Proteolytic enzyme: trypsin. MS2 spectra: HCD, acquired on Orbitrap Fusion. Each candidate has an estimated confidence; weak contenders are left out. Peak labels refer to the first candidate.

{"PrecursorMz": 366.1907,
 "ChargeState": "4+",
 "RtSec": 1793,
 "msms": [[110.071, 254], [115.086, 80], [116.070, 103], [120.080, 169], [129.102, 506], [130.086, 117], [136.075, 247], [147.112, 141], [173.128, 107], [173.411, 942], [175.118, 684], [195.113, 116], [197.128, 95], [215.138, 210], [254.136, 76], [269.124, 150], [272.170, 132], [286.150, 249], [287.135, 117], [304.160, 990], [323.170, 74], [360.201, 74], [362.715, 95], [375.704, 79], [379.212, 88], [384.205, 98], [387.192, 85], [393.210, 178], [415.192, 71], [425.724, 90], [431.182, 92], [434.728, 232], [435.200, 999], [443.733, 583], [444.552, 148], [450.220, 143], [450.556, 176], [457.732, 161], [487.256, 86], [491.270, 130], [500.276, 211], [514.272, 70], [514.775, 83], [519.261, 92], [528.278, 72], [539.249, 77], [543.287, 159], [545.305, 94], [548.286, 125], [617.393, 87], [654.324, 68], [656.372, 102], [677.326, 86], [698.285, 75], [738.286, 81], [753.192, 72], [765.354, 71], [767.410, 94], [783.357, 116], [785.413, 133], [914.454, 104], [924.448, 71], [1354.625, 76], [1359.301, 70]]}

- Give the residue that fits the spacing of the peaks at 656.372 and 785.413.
  The interval measures 129.041 and matches glutamate (E), residue mass 129.043.

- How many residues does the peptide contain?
  11 residues in total.

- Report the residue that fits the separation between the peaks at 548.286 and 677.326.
  Gap of 129.040 observed, consistent with residue mass 129.043 for glutamate (E).

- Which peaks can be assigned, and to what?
  y1 +R at 175.118, y2 +E at 304.160, y3 +M at 435.200, y4 +L at 548.286, y5 +E at 677.326, y10^3+ at 450.220, b4 at 528.278, b5 +K at 656.372, b6 +E at 785.413, b6^2+ at 393.210, b7 +E at 914.454, b7^2+ at 457.732, b8^2+ +L at 514.272, y2-18 at 286.150, y2-17 at 287.135, b6-18^2+ at 384.205, a2 at 215.138, int(ERE) at 415.192, int(EREK) at 543.287, y10^3+ iso1 at 450.556, b8^2+ iso1 at 514.775

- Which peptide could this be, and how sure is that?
  IEREKEELMER (secure)

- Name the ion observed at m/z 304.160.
  Ion: y2. m/z: 304.160. Corresponds to the last 2 residues (ER), charge 1+.

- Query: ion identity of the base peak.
  Peak m/z 435.200 -> y3: the last 3 residues (MER), charge 1+.

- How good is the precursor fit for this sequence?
  Using the theoretical m/z of 366.1896, one obtains an error of +3.0 ppm.